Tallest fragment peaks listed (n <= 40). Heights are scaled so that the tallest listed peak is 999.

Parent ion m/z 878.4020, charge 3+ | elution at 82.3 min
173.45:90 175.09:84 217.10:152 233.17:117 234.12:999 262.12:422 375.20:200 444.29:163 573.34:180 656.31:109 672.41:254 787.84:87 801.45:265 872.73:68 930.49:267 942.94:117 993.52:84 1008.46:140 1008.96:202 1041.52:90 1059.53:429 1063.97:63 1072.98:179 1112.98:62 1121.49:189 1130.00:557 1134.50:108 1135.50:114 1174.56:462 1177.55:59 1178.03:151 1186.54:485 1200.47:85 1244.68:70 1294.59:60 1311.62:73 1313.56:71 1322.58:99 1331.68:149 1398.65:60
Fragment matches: 444.29: y4+ | 573.34: y5+ +E | 672.41: y6+ +V | 801.45: y7+ +E | 930.49: y8+ +E | 1059.53: y9+ +E | 1174.56: y10+ +D | 1311.62: y11+ +H | 656.31: y11++ | 1398.65: y12+ +S | 942.94: y16++ | 1008.46: y17++ +M | 1072.98: y18++ +E | 1130.00: y19++ +N | 1186.54: y20++ +L | 262.12: b2+ +NF | 375.20: b3+ +L | 1134.50: b9+ | 1322.58: b11+ +TS | 787.84: b13++ +HD | 1041.52: y9-H2O+ | 1294.59: y11-NH3+ | 1063.97: y18-H2O++ | 1121.49: y19-NH3++ | 1177.55: y20-H2O++ | 1178.03: y20-NH3++ | 234.12: a2+ | 872.73: precursor-NH3+++ | 1008.96: y17++ isotope
Ranked matches:
- NFLNEMNRDTSHDEEEVEIVRG: 99%
Modified residues: none
Molecular formula: C108H169N33O42S
Monoisotopic mass: 2632.1824 Da
Precursor mass error: +0.7 ppm
Matched intensity: 86%
Protein match: Cell division protein SepF (HMPREF0397_0089, D5RA54)
Species: Fusobacterium nucleatum
Order not fixed by the main ion series: N1-F2, N7-D9, I19-G22

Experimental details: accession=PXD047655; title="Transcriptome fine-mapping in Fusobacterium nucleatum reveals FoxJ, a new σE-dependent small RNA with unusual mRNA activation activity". The sample was taken from Fusobacterium nucleatum subsp. nucleatum ATCC 23726. The protease here was trypsin. Measured on Orbitrap Fusion (HCD).